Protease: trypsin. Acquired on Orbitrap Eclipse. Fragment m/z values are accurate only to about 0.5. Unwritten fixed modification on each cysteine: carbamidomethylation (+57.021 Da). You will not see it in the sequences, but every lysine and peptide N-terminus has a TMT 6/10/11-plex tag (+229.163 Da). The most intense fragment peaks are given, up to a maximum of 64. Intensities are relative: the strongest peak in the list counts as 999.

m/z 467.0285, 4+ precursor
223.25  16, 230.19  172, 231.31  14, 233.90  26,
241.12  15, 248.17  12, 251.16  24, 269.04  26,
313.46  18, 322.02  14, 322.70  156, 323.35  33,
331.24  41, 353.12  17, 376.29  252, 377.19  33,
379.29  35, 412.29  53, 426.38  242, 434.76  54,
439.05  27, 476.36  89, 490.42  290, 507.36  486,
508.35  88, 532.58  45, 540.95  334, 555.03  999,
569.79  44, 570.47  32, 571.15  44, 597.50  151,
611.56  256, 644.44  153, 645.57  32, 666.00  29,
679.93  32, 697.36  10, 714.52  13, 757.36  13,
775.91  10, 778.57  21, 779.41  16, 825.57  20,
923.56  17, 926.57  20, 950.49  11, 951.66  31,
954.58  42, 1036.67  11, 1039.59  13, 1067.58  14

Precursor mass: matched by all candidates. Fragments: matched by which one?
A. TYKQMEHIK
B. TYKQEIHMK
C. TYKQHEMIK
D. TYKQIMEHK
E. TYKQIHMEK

Pick B, TYKQEIHMK. b and y ions matched: 6 for A, 12 for B, 5 for C, 6 for D and 5 for E.

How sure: firm
Ion assignments:
- 322.70: y3^2+
- 331.24: b1
- 376.29: y1
- 377.19: y1 13C
- 379.29: y4^2+
- 426.38: b3^2+
- 434.76: y5-H2O^2+
- 476.36: b2-H2O
- 490.42: b4^2+
- 507.36: y2
- 508.35: y2 13C
- 555.03: b5^2+
- 611.56: b6^2+
- 644.44: y3
- 645.57: y3 13C
- 679.93: b7^2+